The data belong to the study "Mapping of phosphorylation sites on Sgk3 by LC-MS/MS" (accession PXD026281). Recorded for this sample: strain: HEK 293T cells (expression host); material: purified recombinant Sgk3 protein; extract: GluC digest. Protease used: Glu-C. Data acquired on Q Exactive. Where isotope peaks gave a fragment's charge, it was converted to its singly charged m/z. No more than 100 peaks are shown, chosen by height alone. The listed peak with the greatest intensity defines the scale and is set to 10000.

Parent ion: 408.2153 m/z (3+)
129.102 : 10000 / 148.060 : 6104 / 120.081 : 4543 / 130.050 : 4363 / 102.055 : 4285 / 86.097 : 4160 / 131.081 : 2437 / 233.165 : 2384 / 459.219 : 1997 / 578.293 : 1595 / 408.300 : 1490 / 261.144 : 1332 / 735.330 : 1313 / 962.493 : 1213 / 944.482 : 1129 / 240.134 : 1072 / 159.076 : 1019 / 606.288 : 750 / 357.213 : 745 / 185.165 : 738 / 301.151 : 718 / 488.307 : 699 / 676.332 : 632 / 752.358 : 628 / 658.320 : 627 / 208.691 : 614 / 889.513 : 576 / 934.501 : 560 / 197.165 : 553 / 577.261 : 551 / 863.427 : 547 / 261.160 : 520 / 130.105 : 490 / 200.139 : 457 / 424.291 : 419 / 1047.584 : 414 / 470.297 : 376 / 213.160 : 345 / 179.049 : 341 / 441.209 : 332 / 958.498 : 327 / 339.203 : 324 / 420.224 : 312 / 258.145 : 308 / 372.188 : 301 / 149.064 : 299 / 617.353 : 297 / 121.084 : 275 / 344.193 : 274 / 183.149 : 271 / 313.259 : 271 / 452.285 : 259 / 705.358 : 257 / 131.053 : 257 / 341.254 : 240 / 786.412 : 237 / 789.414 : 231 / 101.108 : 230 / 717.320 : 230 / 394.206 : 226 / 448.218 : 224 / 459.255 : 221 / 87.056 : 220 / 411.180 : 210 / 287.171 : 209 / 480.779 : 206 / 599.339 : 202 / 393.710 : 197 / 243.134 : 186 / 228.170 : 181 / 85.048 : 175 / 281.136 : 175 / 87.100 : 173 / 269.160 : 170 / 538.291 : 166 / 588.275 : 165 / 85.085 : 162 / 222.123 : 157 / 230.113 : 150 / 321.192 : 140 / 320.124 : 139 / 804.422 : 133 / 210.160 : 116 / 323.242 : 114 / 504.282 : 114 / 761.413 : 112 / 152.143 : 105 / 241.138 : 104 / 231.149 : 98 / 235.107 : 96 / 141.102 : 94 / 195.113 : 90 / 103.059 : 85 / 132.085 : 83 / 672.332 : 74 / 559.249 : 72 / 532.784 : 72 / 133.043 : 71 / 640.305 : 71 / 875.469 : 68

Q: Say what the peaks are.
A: [(148.060, "y(1) +E"), (261.144, "y(2) +L"), (488.307, "y(4) +KV"), (617.353, "y(5) +E"), (532.784, "y(9)++"), (159.076, "b(2) +SA"), (287.171, "b(3) +K"), (344.193, "b(4) +G"), (459.219, "b(5) +D"), (230.113, "b(5)++"), (606.288, "b(6) +F"), (735.330, "b(7) +E"), (863.427, "b(8) +K"), (962.493, "b(9) +V"), (538.291, "b(10)++ +L"), (130.050, "y(1)-H2O"), (243.134, "y(2)-H2O"), (470.297, "y(4)-H2O"), (599.339, "y(5)-H2O"), (269.160, "b(3)-H2O"), (441.209, "b(5)-H2O"), (588.275, "b(6)-H2O"), (717.320, "b(7)-H2O"), (944.482, "b(9)-H2O"), (131.081, "a(2)"), (578.293, "a(6)"), (934.501, "a(9)"), (185.165, "internal VL-CO"), (200.139, "internal AK"), (213.160, "internal VL"), (228.170, "internal KV"), (240.134, "internal EK-H2O"), (258.145, "internal EK"), (301.151, "internal KGD"), (320.124, "internal GDF"), (339.203, "internal EKV-H2O"), (341.254, "internal KVL"), (357.213, "internal EKV"), (372.188, "internal AKGD"), (448.218, "internal KGDF"), (504.282, "internal FEKV"), (86.097, "Imm-L/I"), (101.108, "Imm-K"), (102.055, "Imm-E"), (120.081, "Imm-F"), (87.100, "Imm-L/I iso1"), (103.059, "Imm-E iso1"), (121.084, "Imm-F iso1"), (131.053, "y(1)-H2O iso1"), (132.085, "a(2) iso1"), (149.064, "y(1) iso1"), (241.138, "internal EK-H2O iso1")]

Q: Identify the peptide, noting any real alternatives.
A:
1) SAKGDFEKVLE (confidence 99%)

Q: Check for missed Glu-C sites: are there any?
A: Yes: after E7 (1 in all).

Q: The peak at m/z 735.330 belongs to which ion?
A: The peak at m/z 735.330 comes from b(7), that is, the first 7 residues (SAKGDFE), charge 1+.

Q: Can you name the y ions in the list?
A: y1, y2, y4, y5 and y9.